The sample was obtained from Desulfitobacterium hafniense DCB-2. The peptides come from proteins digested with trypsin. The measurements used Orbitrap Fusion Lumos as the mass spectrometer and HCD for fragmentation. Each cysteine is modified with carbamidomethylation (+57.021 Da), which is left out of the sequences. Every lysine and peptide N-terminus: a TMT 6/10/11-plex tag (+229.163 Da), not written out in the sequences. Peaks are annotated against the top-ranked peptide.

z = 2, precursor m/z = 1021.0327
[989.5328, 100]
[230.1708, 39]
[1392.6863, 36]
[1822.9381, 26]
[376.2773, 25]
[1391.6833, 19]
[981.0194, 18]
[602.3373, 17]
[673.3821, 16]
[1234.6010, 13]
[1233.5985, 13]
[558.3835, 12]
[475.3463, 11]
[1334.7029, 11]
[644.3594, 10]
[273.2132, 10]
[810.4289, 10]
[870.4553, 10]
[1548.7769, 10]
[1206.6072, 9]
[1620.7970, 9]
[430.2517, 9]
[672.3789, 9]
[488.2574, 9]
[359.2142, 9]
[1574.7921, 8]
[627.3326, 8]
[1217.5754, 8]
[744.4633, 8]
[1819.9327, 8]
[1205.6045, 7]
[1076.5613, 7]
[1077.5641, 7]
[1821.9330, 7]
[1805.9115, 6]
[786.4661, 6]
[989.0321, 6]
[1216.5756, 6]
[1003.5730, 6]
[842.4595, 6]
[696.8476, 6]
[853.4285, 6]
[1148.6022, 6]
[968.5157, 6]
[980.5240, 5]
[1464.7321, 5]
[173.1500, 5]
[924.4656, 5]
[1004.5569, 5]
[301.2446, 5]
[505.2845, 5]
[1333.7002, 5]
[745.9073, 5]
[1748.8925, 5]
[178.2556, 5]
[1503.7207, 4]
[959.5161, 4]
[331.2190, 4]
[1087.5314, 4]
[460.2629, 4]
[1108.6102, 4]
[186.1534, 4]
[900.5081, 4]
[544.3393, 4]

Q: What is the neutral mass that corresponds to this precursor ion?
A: First m/z − 1.00728, then × 2: 2040.051 Da.

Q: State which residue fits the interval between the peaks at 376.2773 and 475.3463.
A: With a residue mass of 99.0684, valine (V) matches the gap of 99.0690.

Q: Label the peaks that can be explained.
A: 376.28 y1 +K | 475.35 y2 +V | 359.21 b1 +E | 488.26 b2 +E | 644.36 b3 +R | 870.46 b5 +PE | 1233.60 b8 +AYE | 558.38 y3-64 | 744.46 y4-64 | 1333.70 y9-64 | 627.33 b3-17 | 853.43 b5-17 | 924.47 b6-17 | 1087.53 b7-17 | 1216.58 b8-17 | 331.22 a1 | 460.26 a2 | 842.46 a5 | 1205.60 a8 | 989.03 p-64^2+ | 230.17 whole tag | 1206.61 a8 13C | 1217.58 b8-17 13C | 1234.60 b8 13C

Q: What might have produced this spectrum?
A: EERPEAYEWM[Oxidation]VK 0.99

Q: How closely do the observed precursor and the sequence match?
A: We calculate m/z 1021.0269, so the error is +5.7 ppm.

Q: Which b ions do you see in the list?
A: b1, b2, b3, b5 and b8.

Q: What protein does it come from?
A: Dihydropteroate synthase DHPS (Dhaf_2792, B8FX97), residues 53 to 64.

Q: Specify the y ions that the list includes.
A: y1 and y2.